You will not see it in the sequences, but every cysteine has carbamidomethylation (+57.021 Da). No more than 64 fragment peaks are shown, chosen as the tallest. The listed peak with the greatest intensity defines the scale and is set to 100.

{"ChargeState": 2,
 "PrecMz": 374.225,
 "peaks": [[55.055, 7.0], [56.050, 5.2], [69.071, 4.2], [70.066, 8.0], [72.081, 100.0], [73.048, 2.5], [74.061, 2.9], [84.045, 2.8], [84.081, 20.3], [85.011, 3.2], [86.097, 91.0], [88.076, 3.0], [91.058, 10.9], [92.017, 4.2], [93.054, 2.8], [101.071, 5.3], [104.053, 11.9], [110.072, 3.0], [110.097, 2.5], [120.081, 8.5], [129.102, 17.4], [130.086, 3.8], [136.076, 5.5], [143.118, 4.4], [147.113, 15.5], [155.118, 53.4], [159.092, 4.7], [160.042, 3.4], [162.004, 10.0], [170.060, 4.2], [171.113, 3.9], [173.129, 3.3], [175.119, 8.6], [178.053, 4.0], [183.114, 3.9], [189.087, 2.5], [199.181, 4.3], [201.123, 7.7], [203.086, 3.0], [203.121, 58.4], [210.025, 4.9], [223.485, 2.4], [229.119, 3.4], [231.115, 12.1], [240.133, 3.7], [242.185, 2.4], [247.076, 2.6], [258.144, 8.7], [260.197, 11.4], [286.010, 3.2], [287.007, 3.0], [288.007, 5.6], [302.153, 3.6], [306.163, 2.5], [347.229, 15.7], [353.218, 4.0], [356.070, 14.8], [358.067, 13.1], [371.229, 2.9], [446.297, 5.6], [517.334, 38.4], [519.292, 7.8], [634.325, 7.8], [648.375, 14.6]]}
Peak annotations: 72.08 = imm V, 84.08 = imm K-NH3, 86.10 = imm L/I, 104.05 = imm M, 129.10 = y1-H2O, 130.09 = y1-NH3, 143.12 = internal AV-CO, 147.11 = y1, 171.11 = internal AV, 173.13 = internal SL-CO, 183.11 = internal SL-H2O, 201.12 = internal SL, 203.09 = internal MA, 203.12 = a2, 231.12 = b2, 240.13 = internal AVS-H2O, 242.19 = y2-H2O, 258.14 = internal AVS, 260.20 = y2, 302.15 = b3, 347.23 = y3, 371.23 = internal AVSL, 446.30 = y4, 517.33 = y5, 648.38 = y6
Ranked matches: {"VMAVSLK": "99%"}
PTMs: none
Calculated mass: 746.4360 Da
Intensity explained: 65%
Backbone bonds with an ion: 6 of 6
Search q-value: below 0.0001
Precursor neutral mass: 746.435 Da
Order taken from the database: none

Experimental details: Sample organism: Arabidopsis thaliana. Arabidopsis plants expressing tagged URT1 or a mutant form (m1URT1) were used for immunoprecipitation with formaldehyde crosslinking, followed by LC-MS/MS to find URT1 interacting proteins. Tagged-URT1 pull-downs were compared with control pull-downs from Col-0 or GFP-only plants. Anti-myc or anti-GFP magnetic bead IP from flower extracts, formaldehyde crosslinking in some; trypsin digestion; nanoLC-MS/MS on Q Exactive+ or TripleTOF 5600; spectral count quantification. Protease used: trypsin.